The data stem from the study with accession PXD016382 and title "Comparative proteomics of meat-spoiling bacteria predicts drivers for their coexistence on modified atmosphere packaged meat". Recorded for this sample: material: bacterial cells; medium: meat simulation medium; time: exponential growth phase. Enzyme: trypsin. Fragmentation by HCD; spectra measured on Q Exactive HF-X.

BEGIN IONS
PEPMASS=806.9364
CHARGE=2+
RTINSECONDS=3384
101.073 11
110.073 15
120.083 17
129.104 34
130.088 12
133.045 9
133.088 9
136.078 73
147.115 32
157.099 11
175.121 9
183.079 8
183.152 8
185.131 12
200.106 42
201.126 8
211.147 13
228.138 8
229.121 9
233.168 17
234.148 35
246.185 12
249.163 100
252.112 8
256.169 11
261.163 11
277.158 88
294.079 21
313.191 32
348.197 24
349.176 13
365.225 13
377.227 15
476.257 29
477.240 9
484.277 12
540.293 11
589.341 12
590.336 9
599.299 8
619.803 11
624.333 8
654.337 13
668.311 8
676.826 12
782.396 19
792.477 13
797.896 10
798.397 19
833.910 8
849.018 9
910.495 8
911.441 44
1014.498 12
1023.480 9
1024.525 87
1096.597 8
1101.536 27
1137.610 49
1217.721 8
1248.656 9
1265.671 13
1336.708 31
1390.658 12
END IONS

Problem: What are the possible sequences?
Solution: YLAQILEQNYMVK 0.99

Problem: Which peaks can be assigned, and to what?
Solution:
101.073,immonium Q
129.104,y1-H2O
130.088,y1-NH3
136.078,immonium Y
147.115,y1
185.131,int. LA
200.106,int. AQ
246.185,y2
249.163,a2
277.158,b2
313.191,int. LAQ
348.197,b3
377.227,y3
476.257,b4
540.293,y4
589.341,b5
624.333,y10-H2O^2+
654.337,y5
782.396,y6
911.441,y7
1024.525,y8
1137.610,y9
1248.656,y10-NH3
1265.671,y10
1336.708,y11